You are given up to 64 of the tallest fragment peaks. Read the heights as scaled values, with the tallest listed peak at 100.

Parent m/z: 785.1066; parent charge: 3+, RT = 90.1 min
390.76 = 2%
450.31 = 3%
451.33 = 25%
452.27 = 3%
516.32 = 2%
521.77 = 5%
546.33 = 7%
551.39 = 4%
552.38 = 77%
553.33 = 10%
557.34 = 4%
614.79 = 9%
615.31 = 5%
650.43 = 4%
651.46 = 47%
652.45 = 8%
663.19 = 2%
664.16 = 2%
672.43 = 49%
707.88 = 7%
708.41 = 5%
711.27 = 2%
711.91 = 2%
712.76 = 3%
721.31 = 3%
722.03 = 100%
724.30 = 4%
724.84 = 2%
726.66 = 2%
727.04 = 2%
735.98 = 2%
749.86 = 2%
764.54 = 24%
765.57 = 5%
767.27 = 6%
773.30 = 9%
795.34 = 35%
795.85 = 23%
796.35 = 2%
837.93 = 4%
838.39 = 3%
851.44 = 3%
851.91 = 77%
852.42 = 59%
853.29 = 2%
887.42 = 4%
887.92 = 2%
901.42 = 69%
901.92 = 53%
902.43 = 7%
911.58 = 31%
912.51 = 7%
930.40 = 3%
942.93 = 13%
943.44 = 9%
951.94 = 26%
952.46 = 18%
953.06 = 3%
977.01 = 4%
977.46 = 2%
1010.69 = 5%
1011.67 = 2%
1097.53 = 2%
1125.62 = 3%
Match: [+304.2071]-GLAPHFDADDVFLVTK[+304.2071] (high, 99%)
Modified residues: a TMTpro tag on the N-terminus and a TMTpro tag on K16 | Elemental formula: C97[13C]14H171N21[15N]4O30 | Theoretical neutral mass: 2352.2975 Da | Precursor error: +0.2 ppm | Explained intensity: 70% | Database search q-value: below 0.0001 | Precursor neutral mass: 2352.298 Da
Fragment assignments: b5++ = 390.76, y1 = 451.33, y1 13C = 452.27, b7++ = 521.77, b3 = 546.33, y2 = 552.38, y2 13C = 553.33, b8++ = 557.34, b9++ = 614.79, y3 = 651.46, y3 13C = 652.45, b10++ = 672.43, b11++ = 722.03, y4 = 764.54, y4 13C = 765.57, b12++ = 795.34, b13++ = 851.91, b14++ = 901.42, y5 = 911.58, y5 13C = 912.51, b15-H2O++ = 942.93, b15++ = 951.94, y6 = 1010.69, y6 13C = 1011.67, y7 = 1125.62

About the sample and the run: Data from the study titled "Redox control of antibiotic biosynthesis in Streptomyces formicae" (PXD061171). Sample origin: Streptomyces formicae. Sample conditions: material: whole-cell biomass; medium: SFM agar; time: 5 days growth. Digestion of the proteins employed trypsin. MS/MS on Orbitrap Eclipse, fragmentation by CID. Fragment tolerance: 0.5 m/z.